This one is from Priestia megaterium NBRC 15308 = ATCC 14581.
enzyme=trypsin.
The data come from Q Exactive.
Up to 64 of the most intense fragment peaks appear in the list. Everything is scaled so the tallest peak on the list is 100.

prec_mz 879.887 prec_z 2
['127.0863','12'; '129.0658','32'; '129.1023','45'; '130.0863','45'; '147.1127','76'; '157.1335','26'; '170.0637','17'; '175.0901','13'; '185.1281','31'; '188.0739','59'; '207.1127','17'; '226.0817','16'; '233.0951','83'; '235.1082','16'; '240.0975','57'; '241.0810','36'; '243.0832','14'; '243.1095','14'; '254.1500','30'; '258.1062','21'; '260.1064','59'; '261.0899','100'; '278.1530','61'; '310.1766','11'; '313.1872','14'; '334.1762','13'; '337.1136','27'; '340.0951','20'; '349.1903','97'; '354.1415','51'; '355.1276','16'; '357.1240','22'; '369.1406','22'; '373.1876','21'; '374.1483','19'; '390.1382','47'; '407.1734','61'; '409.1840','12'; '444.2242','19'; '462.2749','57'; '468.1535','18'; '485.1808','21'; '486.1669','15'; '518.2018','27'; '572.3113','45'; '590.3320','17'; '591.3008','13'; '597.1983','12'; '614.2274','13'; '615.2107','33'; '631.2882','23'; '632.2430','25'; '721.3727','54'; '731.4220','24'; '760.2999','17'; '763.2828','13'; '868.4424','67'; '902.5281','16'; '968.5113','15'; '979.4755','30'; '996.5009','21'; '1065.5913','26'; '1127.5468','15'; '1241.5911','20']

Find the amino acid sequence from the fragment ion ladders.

The 2+ precursor at m/z 879.887 corresponds to a neutral mass of 1757.759 Da.

y series | from C-terminus | start H2O + H+ (19.018):
y1 147.1127: +128.0949 = K
y2 278.1530: +131.0403 = M
y3 349.1903: +71.0373 = A
y4 462.2749: +113.0846 = L/I
y5 590.3320: +128.0571 = Q
y6 721.3727: +131.0407 = M
y7 868.4424: +147.0697 = F
y8 996.5009: +128.0585 = Q
y9 1127.5468: +131.0459 = M
y10 1241.5911: +114.0443 = N
MH+ minus the last y ion: 517.18 = an open gap

b series, reading in from the N-terminus, initial value a proton (1.007):
b2 261.0899: +260.0826 = a gap that may be E + M (this step gives no order)
b3 390.1382: +129.0483 = E
b5 632.2430: +242.1048 = a gap that may be N + Q (this step gives no order)
b6 763.2828: +131.0398 = M

Across the two ladders, b 390.1382 to the complement of y 1241.5911: 128.04 = Q

Together the steps give <gap 260.0826>EQNMQFMQLAMK, with each open stretch written as its mass. Any L could be I.

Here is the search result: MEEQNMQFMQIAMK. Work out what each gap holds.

260.0826: ME, 260.083 by calculation
Peptide mass: 1757.761 Da (calculated).

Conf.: 0.99
Peak annotations:
147.11  y1
278.15  y2
349.19  y3
462.27  y4
590.33  y5
721.37  y6
868.44  y7
996.50  y8
1127.55  y9
1241.59  y10
261.09  b2
390.14  b3
632.24  b5
763.28  b6
129.10  y1-18
130.09  y1-17
979.48  y8-17
243.08  b2-18
614.23  b5-18
615.21  b5-17
233.10  a2
157.13  internal-IA-28
185.13  internal-IA
240.10  internal-EQ-18
243.11  internal-QN
258.11  internal-EQ
260.11  internal-MQ
313.19  internal-QIA
373.19  internal-MQI
374.15  internal-QNM
407.17  internal-MQF
444.22  internal-MQIA